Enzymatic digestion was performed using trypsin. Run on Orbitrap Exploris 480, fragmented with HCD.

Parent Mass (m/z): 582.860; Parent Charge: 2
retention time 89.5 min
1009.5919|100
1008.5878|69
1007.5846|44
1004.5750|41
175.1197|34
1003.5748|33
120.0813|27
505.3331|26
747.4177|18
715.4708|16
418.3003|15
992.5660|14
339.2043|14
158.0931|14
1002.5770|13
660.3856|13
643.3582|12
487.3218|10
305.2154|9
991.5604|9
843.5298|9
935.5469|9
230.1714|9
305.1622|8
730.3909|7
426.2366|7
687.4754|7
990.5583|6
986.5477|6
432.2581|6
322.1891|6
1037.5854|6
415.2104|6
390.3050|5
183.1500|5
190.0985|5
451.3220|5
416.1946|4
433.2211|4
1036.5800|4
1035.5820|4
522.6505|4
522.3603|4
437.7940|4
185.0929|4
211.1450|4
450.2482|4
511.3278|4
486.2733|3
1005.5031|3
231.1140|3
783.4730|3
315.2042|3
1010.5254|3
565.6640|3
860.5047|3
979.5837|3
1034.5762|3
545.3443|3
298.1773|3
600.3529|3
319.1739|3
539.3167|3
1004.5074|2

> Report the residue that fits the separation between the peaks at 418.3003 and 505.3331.
The gap comes to 87.0328. The residue that fits is serine (S), residue mass 87.0320.

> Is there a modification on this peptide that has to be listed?
Yes. Modification entry: a TMTpro tag on the N-terminus.

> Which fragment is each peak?
120.0813 Imm-F; 158.0931 y1-17; 175.1197 y1; 298.1773 SPL internal; 305.1622 y2-17; 305.2154 tag ion; 322.1891 y2; 339.2043 PLQ internal; 390.3050 a1; 418.3003 b1; 426.2366 SPLQ internal; 433.2211 y3-17; 450.2482 y3; 486.2733 PLQF internal; 487.3218 b2-18; 505.3331 b2; 643.3582 y5-17; 660.3856 y5; 687.4754 a4; 715.4708 b4; 730.3909 y6-17; 747.4177 y6; 843.5298 b5

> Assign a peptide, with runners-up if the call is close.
{"(+304.21)-ISPLQFR": 0.90, "(+304.21)-LSPLQFR": 0.10}